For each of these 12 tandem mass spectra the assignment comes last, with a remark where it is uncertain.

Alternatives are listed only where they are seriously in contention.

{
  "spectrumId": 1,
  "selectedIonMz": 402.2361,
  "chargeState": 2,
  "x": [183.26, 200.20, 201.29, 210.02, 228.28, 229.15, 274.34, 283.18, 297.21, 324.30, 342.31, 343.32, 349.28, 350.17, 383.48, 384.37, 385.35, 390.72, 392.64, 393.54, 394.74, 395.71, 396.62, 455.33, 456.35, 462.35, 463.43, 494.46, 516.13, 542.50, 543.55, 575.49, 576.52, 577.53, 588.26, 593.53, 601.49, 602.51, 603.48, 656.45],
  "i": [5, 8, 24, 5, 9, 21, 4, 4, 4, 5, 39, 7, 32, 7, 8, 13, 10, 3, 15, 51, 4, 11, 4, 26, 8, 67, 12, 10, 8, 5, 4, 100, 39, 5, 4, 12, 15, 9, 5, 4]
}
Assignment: DLLLSSR (possible)
Peak identities: [(201.29, "a(2)+"), (229.15, "b(2)+"), (324.30, "b(3)-H2O+"), (342.31, "b(3)+"), (349.28, "y(3)+"), (350.17, "y(3)+ 13C"), (393.54, "precursor-H2O++"), (455.33, "b(4)+"), (456.35, "b(4)+ 13C"), (462.35, "y(4)+"), (463.43, "y(4)+ 13C"), (542.50, "b(5)+"), (575.49, "y(5)+"), (576.52, "y(5)+ 13C")]

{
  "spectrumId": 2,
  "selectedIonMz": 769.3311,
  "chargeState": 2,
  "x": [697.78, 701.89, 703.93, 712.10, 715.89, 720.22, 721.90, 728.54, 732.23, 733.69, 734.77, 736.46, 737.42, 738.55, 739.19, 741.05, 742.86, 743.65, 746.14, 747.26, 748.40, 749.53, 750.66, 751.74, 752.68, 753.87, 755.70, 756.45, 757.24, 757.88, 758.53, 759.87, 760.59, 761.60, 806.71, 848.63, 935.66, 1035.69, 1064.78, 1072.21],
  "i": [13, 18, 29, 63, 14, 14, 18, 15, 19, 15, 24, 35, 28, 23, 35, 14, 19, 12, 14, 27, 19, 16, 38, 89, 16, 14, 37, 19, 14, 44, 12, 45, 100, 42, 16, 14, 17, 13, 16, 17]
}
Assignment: DRSDEEPYEQGGR (possible)
Peak identities: [(712.10, "y(12)++"), (760.59, "precursor-H2O++"), (806.71, "y(7)+"), (935.66, "y(8)+"), (1064.78, "y(9)+")]

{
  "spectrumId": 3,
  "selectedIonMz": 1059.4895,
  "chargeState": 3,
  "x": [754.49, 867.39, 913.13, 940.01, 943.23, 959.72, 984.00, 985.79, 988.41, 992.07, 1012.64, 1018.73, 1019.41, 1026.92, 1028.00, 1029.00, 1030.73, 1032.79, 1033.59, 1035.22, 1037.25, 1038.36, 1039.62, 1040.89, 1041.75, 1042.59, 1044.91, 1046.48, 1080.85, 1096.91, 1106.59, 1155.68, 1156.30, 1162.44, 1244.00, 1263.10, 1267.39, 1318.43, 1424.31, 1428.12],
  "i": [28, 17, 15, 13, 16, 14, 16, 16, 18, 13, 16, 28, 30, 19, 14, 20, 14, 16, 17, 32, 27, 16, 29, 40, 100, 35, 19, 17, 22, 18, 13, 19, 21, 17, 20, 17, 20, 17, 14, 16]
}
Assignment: EGYEVIFFTDPVDEYLTQYLTEFDDK (probable)
Calculated mass: 3175.4438 Da
Bonds covered: 7 of 25
Peak identities: [(754.49, "y(6)+"), (867.39, "y(7)+"), (940.01, "y(15)++"), (959.72, "b(16)++"), (988.41, "y(16)++"), (1096.91, "y(18)++"), (1155.68, "b(19)++"), (1244.00, "y(20)++")]

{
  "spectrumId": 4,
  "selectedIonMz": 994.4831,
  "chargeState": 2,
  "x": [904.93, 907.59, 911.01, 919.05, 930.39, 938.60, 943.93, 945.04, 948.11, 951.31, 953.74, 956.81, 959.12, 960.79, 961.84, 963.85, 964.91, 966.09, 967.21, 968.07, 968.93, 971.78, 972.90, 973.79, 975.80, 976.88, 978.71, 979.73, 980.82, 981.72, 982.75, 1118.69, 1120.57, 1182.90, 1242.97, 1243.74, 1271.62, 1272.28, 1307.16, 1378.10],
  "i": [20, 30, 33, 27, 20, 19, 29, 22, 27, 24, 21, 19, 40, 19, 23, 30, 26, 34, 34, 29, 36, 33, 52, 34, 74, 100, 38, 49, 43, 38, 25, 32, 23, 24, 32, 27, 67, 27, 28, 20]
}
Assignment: unassigned

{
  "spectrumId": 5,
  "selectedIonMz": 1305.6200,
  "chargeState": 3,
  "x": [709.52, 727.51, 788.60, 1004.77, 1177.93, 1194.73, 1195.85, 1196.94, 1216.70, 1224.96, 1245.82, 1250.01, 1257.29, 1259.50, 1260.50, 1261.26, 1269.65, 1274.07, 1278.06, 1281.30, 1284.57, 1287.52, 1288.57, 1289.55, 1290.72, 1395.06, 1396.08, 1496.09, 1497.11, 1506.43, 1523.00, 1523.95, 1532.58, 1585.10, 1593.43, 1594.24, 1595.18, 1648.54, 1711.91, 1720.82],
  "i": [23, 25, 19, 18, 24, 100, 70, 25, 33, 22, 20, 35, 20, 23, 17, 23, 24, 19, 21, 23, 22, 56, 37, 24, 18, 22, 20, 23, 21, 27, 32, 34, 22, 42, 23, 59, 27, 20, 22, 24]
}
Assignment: not identified

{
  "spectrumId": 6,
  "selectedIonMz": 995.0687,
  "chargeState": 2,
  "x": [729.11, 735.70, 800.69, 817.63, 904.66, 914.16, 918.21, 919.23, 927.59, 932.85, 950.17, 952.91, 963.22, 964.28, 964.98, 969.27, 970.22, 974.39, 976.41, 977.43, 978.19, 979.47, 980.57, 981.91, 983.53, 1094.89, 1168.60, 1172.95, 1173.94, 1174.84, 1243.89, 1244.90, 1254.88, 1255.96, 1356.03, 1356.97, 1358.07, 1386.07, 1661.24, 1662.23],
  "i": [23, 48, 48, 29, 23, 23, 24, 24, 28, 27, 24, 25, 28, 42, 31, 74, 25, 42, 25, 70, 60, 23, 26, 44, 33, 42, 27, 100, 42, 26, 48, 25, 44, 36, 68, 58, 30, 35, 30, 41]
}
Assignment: NTFGLAAAAPLQVPPLVPGR (possible)
Peak identities: [(729.11, "y(15)++"), (735.70, "y(7)+"), (800.69, "b(9)-NH3+"), (817.63, "b(9)+"), (1172.95, "y(11)+"), (1173.94, "y(11)+ 13C"), (1243.89, "y(12)+"), (1244.90, "y(12)+ 13C"), (1254.88, "b(13)+"), (1255.96, "b(13)+ 13C"), (1386.07, "y(14)+"), (1661.24, "b(17)+")]

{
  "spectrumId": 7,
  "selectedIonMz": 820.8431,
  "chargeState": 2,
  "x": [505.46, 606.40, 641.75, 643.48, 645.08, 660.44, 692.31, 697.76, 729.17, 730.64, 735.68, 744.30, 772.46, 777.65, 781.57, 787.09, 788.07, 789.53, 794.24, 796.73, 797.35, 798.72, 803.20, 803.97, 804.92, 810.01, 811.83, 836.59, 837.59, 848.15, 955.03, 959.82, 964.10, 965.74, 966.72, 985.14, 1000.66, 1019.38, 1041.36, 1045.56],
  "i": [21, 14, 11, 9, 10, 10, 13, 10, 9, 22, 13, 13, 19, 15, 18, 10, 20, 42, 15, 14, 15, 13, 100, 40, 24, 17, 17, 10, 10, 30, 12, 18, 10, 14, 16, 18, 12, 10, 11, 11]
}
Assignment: no reliable match

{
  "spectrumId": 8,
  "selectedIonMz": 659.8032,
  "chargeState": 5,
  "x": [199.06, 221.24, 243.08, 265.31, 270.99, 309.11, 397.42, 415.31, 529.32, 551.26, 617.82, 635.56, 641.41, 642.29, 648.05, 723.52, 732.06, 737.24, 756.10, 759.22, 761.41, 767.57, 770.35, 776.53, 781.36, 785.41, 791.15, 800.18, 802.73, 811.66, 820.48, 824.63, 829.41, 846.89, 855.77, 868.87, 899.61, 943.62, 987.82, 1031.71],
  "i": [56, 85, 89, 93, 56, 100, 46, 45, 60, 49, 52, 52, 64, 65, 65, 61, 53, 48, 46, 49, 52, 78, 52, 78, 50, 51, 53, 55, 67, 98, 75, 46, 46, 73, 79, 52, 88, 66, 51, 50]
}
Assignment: no confident match

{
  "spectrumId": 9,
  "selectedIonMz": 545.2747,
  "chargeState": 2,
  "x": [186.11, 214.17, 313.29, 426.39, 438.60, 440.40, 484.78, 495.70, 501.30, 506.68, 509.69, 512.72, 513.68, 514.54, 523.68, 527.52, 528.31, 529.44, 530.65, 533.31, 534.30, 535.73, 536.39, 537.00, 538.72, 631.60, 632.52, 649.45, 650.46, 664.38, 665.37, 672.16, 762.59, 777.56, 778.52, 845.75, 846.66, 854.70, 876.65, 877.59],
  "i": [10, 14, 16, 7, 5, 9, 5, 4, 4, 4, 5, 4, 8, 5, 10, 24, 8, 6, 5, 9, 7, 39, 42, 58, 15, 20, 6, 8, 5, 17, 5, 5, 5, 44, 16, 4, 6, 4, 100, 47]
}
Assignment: NVVLEDDSAK (likely)
Peak identities: [(186.11, "a(2)+"), (214.17, "b(2)+"), (313.29, "b(3)+"), (426.39, "b(4)+"), (527.52, "a(5)+"), (536.39, "precursor-H2O++"), (664.38, "y(6)+"), (665.37, "y(6)+ 13C"), (777.56, "y(7)+"), (778.52, "y(7)+ 13C"), (876.65, "y(8)+"), (877.59, "y(8)+ 13C")]

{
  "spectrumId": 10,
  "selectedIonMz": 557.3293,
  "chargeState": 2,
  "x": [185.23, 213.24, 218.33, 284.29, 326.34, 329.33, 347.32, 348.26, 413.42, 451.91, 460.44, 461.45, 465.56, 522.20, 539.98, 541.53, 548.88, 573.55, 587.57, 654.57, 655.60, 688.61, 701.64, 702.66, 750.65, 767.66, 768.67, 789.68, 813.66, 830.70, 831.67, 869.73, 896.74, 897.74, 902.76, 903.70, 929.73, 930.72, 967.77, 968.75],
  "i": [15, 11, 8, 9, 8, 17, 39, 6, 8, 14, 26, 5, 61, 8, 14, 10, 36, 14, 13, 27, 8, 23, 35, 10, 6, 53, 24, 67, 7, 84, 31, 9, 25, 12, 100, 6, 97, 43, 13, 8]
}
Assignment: ALVENKRQR (likely)
Peak identities: [(185.23, "b(2)+"), (284.29, "b(3)+"), (413.42, "b(4)+"), (465.56, "y(7)++"), (522.20, "y(8)++"), (587.57, "y(4)+"), (701.64, "y(5)+"), (702.66, "y(5)+ 13C"), (813.66, "y(6)-NH3+"), (830.70, "y(6)+"), (831.67, "y(6)+ 13C"), (929.73, "y(7)+"), (930.72, "y(7)+ 13C")]

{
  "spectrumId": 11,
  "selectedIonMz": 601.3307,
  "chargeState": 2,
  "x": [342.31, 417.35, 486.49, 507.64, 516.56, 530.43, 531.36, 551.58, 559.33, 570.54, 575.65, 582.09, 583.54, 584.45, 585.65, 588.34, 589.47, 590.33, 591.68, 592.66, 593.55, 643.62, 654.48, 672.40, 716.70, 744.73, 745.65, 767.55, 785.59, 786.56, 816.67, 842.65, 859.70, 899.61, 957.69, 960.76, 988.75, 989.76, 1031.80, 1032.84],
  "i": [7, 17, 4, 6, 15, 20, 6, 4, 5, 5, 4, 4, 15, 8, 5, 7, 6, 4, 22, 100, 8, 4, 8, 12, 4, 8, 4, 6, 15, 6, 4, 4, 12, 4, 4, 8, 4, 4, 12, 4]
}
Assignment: no reliable match

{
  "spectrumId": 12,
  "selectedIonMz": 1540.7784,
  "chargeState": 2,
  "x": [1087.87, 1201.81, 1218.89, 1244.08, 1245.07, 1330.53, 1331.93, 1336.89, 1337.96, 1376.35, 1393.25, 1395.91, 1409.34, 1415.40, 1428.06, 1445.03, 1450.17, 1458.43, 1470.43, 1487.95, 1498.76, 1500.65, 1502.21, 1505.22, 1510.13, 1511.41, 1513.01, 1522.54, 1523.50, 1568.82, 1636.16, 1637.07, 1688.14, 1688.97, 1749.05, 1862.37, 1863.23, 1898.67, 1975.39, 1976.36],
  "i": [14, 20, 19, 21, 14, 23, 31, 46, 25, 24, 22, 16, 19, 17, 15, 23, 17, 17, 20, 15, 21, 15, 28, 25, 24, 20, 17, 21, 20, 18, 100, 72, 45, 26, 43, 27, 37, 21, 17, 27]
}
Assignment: no reliable match

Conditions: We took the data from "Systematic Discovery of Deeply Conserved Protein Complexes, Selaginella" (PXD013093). Derived from Selaginella moellendorffii. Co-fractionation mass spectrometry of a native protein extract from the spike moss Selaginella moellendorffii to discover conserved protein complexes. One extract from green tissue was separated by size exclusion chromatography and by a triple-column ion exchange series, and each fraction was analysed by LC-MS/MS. enzyme=trypsin. Spectra were acquired on Orbitrap Fusion Lumos. The fragment scans are low resolution (about ±0.5 m/z).